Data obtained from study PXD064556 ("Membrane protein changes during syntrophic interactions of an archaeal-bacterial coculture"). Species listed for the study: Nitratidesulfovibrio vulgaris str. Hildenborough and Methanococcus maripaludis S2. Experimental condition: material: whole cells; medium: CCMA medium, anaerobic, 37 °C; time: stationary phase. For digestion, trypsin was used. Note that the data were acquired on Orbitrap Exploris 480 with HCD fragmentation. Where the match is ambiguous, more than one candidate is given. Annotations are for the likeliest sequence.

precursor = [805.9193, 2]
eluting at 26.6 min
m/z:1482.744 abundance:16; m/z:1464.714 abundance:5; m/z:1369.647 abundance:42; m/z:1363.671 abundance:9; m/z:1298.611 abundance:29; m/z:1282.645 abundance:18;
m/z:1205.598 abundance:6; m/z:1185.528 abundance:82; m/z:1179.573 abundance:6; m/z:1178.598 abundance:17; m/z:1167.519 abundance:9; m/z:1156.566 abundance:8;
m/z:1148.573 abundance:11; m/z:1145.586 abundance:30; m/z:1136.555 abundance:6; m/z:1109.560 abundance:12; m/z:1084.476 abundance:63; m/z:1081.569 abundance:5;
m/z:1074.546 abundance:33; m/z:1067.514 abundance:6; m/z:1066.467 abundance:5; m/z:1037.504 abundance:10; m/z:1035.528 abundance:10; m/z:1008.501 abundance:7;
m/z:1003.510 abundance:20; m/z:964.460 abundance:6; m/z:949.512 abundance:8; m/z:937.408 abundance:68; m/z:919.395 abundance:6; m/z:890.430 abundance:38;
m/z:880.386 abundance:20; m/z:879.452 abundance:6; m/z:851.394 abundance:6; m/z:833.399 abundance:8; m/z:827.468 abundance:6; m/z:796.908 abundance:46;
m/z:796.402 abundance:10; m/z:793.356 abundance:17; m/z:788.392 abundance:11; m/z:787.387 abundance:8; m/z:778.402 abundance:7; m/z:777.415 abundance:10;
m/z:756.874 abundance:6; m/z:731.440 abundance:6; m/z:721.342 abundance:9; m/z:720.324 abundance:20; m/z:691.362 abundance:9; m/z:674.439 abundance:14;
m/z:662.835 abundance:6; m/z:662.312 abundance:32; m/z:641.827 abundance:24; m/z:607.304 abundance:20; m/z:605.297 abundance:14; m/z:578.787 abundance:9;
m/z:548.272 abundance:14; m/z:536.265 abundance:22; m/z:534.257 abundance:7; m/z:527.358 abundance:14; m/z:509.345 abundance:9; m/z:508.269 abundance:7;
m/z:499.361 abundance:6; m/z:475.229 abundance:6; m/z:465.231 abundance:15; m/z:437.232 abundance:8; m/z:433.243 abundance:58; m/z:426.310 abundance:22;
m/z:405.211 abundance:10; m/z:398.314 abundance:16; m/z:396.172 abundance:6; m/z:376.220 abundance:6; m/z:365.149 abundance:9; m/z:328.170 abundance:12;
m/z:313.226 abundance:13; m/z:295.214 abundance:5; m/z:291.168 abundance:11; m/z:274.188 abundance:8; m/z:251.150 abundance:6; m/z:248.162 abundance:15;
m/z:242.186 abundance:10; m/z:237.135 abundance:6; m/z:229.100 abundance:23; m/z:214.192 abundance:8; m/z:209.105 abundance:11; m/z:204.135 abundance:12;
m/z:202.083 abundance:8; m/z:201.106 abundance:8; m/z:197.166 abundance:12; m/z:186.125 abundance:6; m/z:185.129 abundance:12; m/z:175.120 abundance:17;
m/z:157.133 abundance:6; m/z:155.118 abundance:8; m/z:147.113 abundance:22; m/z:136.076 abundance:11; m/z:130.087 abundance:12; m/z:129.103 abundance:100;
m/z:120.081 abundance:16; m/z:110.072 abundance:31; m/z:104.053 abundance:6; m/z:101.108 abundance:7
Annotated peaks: 147.113 [y1 +K]; 248.162 [y2 +T]; 376.220 [y4 +GA]; 433.243 [y5 +G]; 548.272 [y6 +N[+0.9840]]; 605.297 [y7 +G]; 662.312 [y8 +G]; 793.356 [y9 +M]; 880.386 [y10 +S]; 937.408 [y11 +G]; 1084.476 [y12 +F]; 1185.528 [y13 +T]; 1298.611 [y14 +L]; 1369.647 [y15 +A]; 1482.744 [y16 +L]; 242.186 [b2 +KL]; 313.226 [b3 +A]; 426.310 [b4 +L]; 527.358 [b5 +T]; 731.440 [b7 +FG]; 949.512 [b9 +SM]; 1178.598 [b12 +GGN[+0.9840]]; 1363.671 [b15 +GGA]; 1464.714 [b16 +T]; 129.103 [y1-H2O]; 130.087 [y1-NH3]; 919.395 [y11-H2O]; 1066.467 [y12-H2O]; 1167.519 [y13-H2O]; 295.214 [b3-H2O]; 509.345 [b5-H2O]; 101.108 [a1]; 214.192 [a2]; 398.314 [a4]; 499.361 [a5]; 796.908 [prec-H2O++]; 157.133 [internal LA-CO]; 185.129 [internal LA]; 104.053 [M immonium]; 120.081 [F immonium]
Candidates:
1. KLALTFGSMGGN[+0.9840]GGATK: very strong, 99%
Molecular formula: C69H115N19O23S; Calculated mass: 1609.8134 Da; Error: +6.6 ppm; Intensity explained: 55%; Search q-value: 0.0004; From protein: Flavodoxin:Beta-lactamase-like (MMP1135, Q6LY56); Residues: 346-362; Stretches of unproven order: G14-A15